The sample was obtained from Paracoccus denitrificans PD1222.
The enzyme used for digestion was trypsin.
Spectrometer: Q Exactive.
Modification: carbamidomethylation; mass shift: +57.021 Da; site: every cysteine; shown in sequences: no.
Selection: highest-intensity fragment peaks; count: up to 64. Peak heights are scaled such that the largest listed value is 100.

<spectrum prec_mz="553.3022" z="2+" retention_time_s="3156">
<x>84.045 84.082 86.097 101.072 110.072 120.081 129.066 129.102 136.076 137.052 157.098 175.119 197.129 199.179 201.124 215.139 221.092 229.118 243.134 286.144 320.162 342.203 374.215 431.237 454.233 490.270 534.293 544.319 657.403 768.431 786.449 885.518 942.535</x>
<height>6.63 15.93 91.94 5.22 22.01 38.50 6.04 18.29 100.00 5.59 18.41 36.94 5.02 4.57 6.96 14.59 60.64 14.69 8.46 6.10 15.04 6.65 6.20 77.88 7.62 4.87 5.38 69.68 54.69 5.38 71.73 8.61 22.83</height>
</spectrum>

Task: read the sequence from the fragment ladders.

The precursor appears at m/z 553.3022 with charge 2+; its neutral mass is 1104.590 Da.

For the y series, read from the C-terminus and start from water plus a proton (19.018):
y1 175.119: +156.101 = R
y3 374.215: +199.096 = perhaps A + Q (order unknown)
y4 431.237: +57.022 = G
y5 544.319: +113.082 = L/I
y6 657.403: +113.084 = L/I
y7 786.449: +129.046 = E
y8 885.518: +99.069 = V
y9 942.535: +57.017 = G
From the last y ion to the whole peptide (MH+): 163.06 = Y

b series (read from the N-terminus; start 1.007, a proton):
b2 221.092: +220.085 = perhaps G + Y (order unknown)
b3 320.162: +99.070 = V

Combined: YGVELLG{199.096}R. These steps give only the mass of each gap. Leu and Ile weigh the same, so both are written L.

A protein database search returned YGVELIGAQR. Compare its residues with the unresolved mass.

199.096: AQ, 199.096 by calculation
Calculated mass 1104.593 Da; observed 1104.590 Da.

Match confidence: very high, 99%
Labelled peaks: 136.076 -> imm Y, 86.097 -> imm L/I, 431.237 -> y4, 786.449 -> y7, 544.319 -> y5, 221.092 -> b2, 657.403 -> y6, 175.119 -> y1, 942.535 -> y9, 157.098 -> int(GV), 129.102 -> int(GV-CO), 320.162 -> b3, 229.118 -> int(VE), 215.139 -> int(EL-CO), 885.518 -> y8, 243.134 -> int(EL), 201.124 -> int(VE-CO), 342.203 -> int(VEL), 84.045 -> imm E-H2O, 374.215 -> y3, 129.066 -> int(GA), 768.431 -> y7-H2O, 101.072 -> imm Q